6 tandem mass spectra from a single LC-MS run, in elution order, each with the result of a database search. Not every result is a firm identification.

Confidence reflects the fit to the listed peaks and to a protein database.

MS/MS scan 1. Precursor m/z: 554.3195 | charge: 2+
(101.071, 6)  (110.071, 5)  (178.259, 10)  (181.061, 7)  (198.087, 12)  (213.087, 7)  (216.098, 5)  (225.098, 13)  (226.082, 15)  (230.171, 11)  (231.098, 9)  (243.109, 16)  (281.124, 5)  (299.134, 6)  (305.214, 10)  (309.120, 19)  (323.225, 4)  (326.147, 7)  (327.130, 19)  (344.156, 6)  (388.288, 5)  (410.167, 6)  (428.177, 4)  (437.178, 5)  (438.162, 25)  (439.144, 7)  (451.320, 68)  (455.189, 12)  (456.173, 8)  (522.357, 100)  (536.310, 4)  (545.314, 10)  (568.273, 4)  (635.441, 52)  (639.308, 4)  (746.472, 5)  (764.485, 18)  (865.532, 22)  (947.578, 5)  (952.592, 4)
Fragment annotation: 451.320 (y1) | 522.357 (y2) | 635.441 (y3) | 764.485 (y4) | 865.532 (y5) | 243.109 (b2) | 344.156 (b3) | 746.472 (y4-H2O) | 225.098 (b2-H2O) | 226.082 (b2-NH3) | 326.147 (b3-H2O) | 327.130 (b3-NH3) | 455.189 (b4-H2O) | 456.173 (b4-NH3) | 568.273 (b5-H2O) | 639.308 (b6-H2O) | 101.071 (a1) | 545.314 (precursor-H2O 2+) | 198.087 (internal NT-H2O) | 213.087 (internal TE-H2O) | 216.098 (internal NT) | 231.098 (internal TE) | 305.214 (intact tag)
Top hit: QNTELAK(tmtpro) (0.99)
Mods: a TMTpro tag on K7 | Elemental formula: C41[13C]7H83N11[15N]2O16 | Matched intensity: 76% | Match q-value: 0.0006 | Measured neutral mass: 1106.624 Da | Residues whose order the peaks leave open: Q1-N2

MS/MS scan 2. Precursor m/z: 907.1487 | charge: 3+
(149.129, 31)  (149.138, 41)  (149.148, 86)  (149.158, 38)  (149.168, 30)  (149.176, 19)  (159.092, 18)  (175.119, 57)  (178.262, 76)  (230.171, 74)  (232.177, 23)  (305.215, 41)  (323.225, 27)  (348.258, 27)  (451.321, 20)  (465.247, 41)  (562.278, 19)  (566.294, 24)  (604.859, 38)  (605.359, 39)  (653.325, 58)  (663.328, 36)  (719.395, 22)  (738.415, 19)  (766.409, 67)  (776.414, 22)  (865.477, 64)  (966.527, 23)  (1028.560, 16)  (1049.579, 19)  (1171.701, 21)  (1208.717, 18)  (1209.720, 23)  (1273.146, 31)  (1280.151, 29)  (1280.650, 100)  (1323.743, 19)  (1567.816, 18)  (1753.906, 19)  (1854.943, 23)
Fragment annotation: 175.119 (y1) | 562.278 (y4) | 663.328 (y5) | 776.414 (y6) | 1208.717 (y7) | 604.859 (y7 2+) | 1323.743 (y8) | 719.395 (y9 2+) | 465.247 (b1) | 566.294 (b2) | 653.325 (b3) | 766.409 (b4) | 865.477 (b5) | 966.527 (b6) | 1028.560 (b12 2+) | 738.415 (a4) | 159.092 (immonium W) | 305.215 (intact tag) | 605.359 (y7 2+ 13C) | 1209.720 (y7 13C)
Top hit: (tmtpro)-C(cam)TSLVTWENDK(tmtpro)LTC(cam)VQR isolated at M+1 (0.90); alternatively (tmtpro)-C(cam)TSLVTWEN(deam)DK(tmtpro)LTC(cam)VQR (0.05)
A deamidated peptide is hard to tell from a heavier isotope of the unmodified one.
Mods: a TMTpro tag on the N-terminus, carbamidomethylation on C1, a TMTpro tag on K11 and carbamidomethylation on C14 | Elemental formula: C104[13C]14H194N28[15N]4O36S2 | Matched intensity: 47% | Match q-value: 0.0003 | From protein: Retinoid-binding protein 7 (Rbp7, Q9EPC5) | Residues: 83-99 | Measured neutral mass: 2718.424 Da (M+1 peak) | Residues whose order the peaks leave open: W7-E8, C14-Q16

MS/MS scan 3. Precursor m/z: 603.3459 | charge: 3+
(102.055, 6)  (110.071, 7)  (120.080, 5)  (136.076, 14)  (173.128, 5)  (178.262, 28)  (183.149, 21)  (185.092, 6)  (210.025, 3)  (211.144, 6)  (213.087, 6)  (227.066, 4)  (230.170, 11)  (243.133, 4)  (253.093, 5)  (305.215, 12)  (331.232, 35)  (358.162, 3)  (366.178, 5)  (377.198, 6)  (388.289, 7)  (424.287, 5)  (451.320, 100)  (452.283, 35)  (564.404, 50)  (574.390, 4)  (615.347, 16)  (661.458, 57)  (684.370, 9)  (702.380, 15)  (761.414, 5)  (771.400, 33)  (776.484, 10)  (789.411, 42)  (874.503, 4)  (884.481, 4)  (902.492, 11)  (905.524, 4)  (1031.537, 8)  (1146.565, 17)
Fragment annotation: 451.320 (y1) | 564.404 (y2) | 661.458 (y3) | 331.232 (y3 2+) | 776.484 (y4) | 905.524 (y5) | 452.283 (b1) | 615.347 (b2) | 702.380 (b3) | 789.411 (b4) | 902.492 (b5) | 1031.537 (b6) | 1146.565 (b7) | 684.370 (b3-H2O) | 771.400 (b4-H2O) | 884.481 (b5-H2O) | 424.287 (a1) | 761.414 (a4) | 874.503 (a5) | 183.149 (internal PL-CO) | 185.092 (internal DP-CO) | 211.144 (internal PL) | 213.087 (internal DP) | 243.133 (internal LE) | 358.162 (internal LED) | 102.055 (immonium E) | 120.080 (immonium F) | 136.076 (immonium Y) | 305.215 (intact tag)
Top hit: (tmtpro)-FYSSLEDPLK(tmtpro) isolated at M+1 (0.99)
Mods: a TMTpro tag on the N-terminus and a TMTpro tag on K10 | Elemental formula: C72[13C]14H133N13[15N]4O24 | Matched intensity: 86% | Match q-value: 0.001 | From protein: ENH isoform 1e (Pdlim5, D9J302) | Residues: 199-208 | Measured neutral mass: 1807.016 Da (M+1 peak) | Residues whose order the peaks leave open: none

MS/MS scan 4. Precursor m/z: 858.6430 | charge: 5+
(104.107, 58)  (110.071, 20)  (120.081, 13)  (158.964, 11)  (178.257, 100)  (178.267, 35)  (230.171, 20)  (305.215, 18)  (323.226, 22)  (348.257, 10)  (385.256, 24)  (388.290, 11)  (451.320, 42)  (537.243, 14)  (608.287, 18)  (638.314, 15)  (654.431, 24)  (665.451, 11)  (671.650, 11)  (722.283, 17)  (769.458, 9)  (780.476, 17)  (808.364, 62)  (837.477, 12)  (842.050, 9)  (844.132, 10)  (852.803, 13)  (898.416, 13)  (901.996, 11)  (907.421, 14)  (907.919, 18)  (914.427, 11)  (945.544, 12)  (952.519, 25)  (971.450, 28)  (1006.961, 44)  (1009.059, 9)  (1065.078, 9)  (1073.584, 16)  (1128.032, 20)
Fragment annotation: 385.256 (y3) | 654.431 (y6) | 769.458 (y7) | 837.477 (y12 2+) | 901.996 (y13 2+) | 952.519 (y14 2+) | 1009.059 (y15 2+) | 1073.584 (y16 2+) | 638.314 (b3) | 914.427 (b5) | 808.364 (b11 2+) | 1065.078 (y16-NH3 2+) | 120.081 (immonium F) | 305.215 (intact tag)
Top hit: (tmtpro)-SMDFEEAERSEP(ox)TQALELTEDDIK(tmtpro)EDGIVPLR isolated at M+2 (0.90)
Mods: a TMTpro tag on the N-terminus, oxidation on P12 and a TMTpro tag on K24 | Elemental formula: C171[13C]14H298N42[15N]4O67S | Matched intensity: 30% | From protein: Thioredoxin-like protein 1 (Txnl1, Q8CDN6) | Residues: 203-234 | Measured neutral mass: 4288.179 Da (M+2 peak) | Residues whose order the peaks leave open: S1-D3, F4-E5, E6-E11, P12-L16, D21-E25, G27-V29, P30-R32

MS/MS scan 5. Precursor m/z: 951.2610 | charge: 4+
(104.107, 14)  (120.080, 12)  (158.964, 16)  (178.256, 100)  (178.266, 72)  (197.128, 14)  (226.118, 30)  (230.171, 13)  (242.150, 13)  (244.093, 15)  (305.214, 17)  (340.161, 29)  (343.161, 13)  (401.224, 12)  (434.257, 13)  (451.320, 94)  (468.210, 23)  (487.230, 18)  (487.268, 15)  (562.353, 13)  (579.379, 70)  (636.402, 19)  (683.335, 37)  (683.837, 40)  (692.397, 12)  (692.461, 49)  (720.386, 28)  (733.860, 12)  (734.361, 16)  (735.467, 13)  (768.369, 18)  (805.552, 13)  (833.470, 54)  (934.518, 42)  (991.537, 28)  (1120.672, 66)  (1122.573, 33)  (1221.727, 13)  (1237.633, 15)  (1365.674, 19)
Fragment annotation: 451.320 (y1) | 579.379 (y2) | 692.461 (y3) | 805.552 (y4) | 1120.672 (y7) | 1221.727 (y8) | 434.257 (b1) | 720.386 (b4) | 833.470 (b5) | 934.518 (b6) | 991.537 (b7) | 1122.573 (b8) | 1365.674 (b10) | 562.353 (y2-NH3) | 226.118 (internal PQ) | 242.150 (internal LQ) | 244.093 (internal NE) | 340.161 (internal PQN) | 487.230 (internal PQNF) | 120.080 (immonium F) | 305.214 (intact tag)
Top hit: (tmtpro)-EQGTLTGMNETSATLIAAPQNFTPSMILQK(tmtpro) isolated at M+1 (0.85)
Mods: a TMTpro tag on the N-terminus and a TMTpro tag on K30 | Elemental formula: C153[13C]14H276N38[15N]4O53S2 | Matched intensity: 59% | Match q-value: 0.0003 | From protein: AP-3 complex subunit beta-1 (Ap3b1, Q9Z1T1) | Residues: 1007-1036 | Measured neutral mass: 3801.015 Da (M+1 peak) | Residues whose order the peaks leave open: Q2-T4, N9-E10, T11-F22, P24-M26

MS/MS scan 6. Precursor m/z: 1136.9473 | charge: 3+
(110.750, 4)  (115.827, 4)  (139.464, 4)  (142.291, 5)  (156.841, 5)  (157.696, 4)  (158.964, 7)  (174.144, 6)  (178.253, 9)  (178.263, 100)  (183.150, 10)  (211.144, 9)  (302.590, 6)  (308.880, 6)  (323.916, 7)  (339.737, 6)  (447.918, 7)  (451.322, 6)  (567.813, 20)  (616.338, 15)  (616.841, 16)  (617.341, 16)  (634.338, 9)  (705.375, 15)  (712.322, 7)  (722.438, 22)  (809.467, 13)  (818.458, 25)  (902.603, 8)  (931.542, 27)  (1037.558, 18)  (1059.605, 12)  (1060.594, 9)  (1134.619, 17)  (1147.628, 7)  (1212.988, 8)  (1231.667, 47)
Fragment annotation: 451.322 (y1) | 722.438 (y4) | 809.467 (y5) | 1037.558 (y7) | 1134.619 (y8) | 567.813 (y8 2+) | 1231.667 (y9) | 616.338 (y9 2+) | 634.338 (b3) | 705.375 (b4) | 818.458 (b5) | 931.542 (b6) | 1059.605 (b7) | 183.150 (internal PI-CO) | 211.144 (internal PI) | 616.841 (y9 2+ 13C) | 617.341 (y9 2+ 13C2)
Top hit: (tmtpro)-EAEALLQSM(ox)GLTTDSPIVPPPMSPSSK(tmtpro) isolated at M+1 (0.80); alternatively (tmtpro)-EAEALLQSMGLTTDSP(ox)IVPPPMSPSSK(tmtpro) isolated at M+1 (0.05)
The doubt is over which residue is modified.
From protein: Cytoplasmic dynein 1 intermediate chain 2 (Dync1i2, O88487) | Residues: 59-85 | Measured neutral mass: 3407.820 Da (M+1 peak)

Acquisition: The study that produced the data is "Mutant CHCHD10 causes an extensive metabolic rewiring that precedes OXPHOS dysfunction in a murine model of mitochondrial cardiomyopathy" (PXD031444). Source organism: Mus musculus. Conditions of this sample: material: heart. Proteolytic enzyme: trypsin. Mass spectrometer: Orbitrap Fusion Lumos. Fragmentation method: HCD.